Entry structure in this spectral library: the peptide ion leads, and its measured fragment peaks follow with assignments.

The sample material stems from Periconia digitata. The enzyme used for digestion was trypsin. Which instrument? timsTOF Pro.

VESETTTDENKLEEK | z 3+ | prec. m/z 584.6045
229.1100 11
539.5740 11
753.8390 12 y13-NH3++
760.4190 20 y6
817.8670 65 y14-H2O++
889.4500 12 y7
1004.4830 11 y8
1105.5330 15 y9
1206.5990 44 y10
1307.6090 140 y11
1418.6479 35 y12-H2O
1436.6740 45 y12
1487.6670 13
1488.6801 20
1505.6670 69 y13-H2O
1523.6920 999 y13
1652.7460 363 y14
1733.7910 150
1751.8000 459 precursor
Match confidence: confident

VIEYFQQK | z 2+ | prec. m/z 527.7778
385.2130 20 y3-H2O
387.1830 19
402.6530 17
403.2260 28 y3
462.2180 18
470.1080 20
478.2410 40 y7++
518.2070 42
533.2640 20 y4-NH3
549.3250 18
550.2900 110 y4
568.2440 26
585.3160 35
641.3930 17
653.2190 33
676.3170 17
678.2990 16
696.3120 100
713.3560 310 y5
771.4050 32
777.3470 46
787.2760 22
811.2790 17
814.4620 36
824.3780 50 y6-H2O
842.3990 999 y6
866.3020 21
870.4900 25
879.3220 29
883.3220 45
909.3630 23
940.4080 22
942.3830 18
955.4800 137 y7
957.4940 26
996.3980 55
1000.3760 33
1036.4100 50
1053.4220 483
1055.4440 49
Match confidence: confident

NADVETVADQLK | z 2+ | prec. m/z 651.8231
301.1110 141 b3
372.1850 49 a4
400.1760 125 b4
425.1610 40
429.2200 28
498.2080 39
503.2800 140 y4
505.2850 32
530.2410 27
550.2730 28 y10-H2O++
574.3110 288 y5
585.2320 26
586.2950 36 y11-NH3++
612.2540 45 b6-H2O
630.2640 63 b6
635.2660 28
642.8190 105 precursor-H2O++
644.2960 39
673.3840 307 y6
688.2960 33
694.2900 46
712.3080 84 b7-NH3
729.3660 43
763.3560 33
773.8480 37
774.4270 665 y7
885.4620 90 y8-H2O
903.4730 999 y8
985.5270 26 y9-NH3
987.4910 32
1002.5410 469 y9
1089.5590 49
1099.5690 48 y10-H2O
1117.5710 730 y10
1119.5790 59
1188.6000 39 y11
1198.5840 106
1267.5811 56
1285.6350 282
1302.6350 366 precursor
Match confidence: confident

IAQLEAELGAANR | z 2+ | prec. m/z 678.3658
289.1620 44 y2
313.1840 202 b3
354.1650 46
425.1950 37
426.2670 67 b4
431.2320 75 y4
488.2550 383 y5
510.2900 39
513.2560 63
527.3180 66 a5
539.2690 39
554.2500 43
555.3090 116 b5
556.3050 43
587.3080 74
601.3380 414 y6
625.3440 65
667.3250 39
669.8500 79 precursor-NH3++
671.8240 62
680.3200 70
730.3790 452 y7
755.3940 349 b7
801.4150 938 y8
858.4530 40
868.4750 88 b8
885.4520 56
902.4110 116
912.4410 81 y9-H2O
930.4600 999 y9
955.4820 52
1043.3940 38
1043.5450 719 y10
1135.5900 68
1153.5880 371 y11-H2O
1171.6140 217 y11
1225.6379 49
1243.6360 65
1355.5620 47
1355.7240 725 precursor
Match confidence: confident